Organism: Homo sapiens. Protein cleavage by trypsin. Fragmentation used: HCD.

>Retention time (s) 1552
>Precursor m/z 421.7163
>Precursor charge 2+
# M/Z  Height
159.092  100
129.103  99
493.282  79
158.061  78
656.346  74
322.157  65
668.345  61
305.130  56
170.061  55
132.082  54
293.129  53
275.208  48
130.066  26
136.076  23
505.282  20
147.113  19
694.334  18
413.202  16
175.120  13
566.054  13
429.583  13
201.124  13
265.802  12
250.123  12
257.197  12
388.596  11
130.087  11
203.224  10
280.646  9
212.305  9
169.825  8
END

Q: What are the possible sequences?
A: WYSMKK
Chance of being right: 0.95

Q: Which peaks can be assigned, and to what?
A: y1-H2O 129.103 | y1-NH3 130.087 | Y immonium 136.076 | y1 147.113 | W immonium 159.092 | y2-H2O 257.197 | y2 275.208 | a2 322.157 | p-NH3 2+ 413.202 | y4 493.282 | y5 656.346

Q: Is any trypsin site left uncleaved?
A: The chain stayed uncut after K5, which makes 1.